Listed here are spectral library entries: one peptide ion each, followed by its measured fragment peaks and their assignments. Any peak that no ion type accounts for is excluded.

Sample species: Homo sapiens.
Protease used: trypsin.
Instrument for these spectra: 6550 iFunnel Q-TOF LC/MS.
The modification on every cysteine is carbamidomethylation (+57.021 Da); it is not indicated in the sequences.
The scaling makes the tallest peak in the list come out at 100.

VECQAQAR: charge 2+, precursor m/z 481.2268
733.334[100] y6,
201.121[86] a2,
374.215[78] y3,
246.158[73] y2,
175.119[53] y1,
573.308[47] y5,
517.212[35] b4,
229.119[30] b2,
862.378[24] y7
Estimated confidence: very strong

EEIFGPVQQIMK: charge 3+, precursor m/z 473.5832
354.164[100] b3-18,
647.355[91] y5,
130.086[67] y1-17,
450.749[62] y8^2,
558.250[41] b5-18,
524.295[34] y9^2,
373.717[33] y6^2,
101.070[33] immonium Q,
422.249[27] y7^2,
501.238[26] b4-18,
576.262[21] b5,
673.316[19] b6,
147.114[16] y1
Estimated confidence: very strong

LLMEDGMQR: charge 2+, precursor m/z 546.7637
199.179[100] a2,
227.173[83] b2,
866.347[43] y7,
735.308[39] y6,
433.681[24] y7^2,
358.213[16] b3,
606.267[15] y5,
175.122[14] y1,
588.260[13] y5-18,
979.430[13] y8,
538.249[12] prec-17^2,
490.212[9] y8^2,
537.750[9] prec-18^2
Estimated confidence: very strong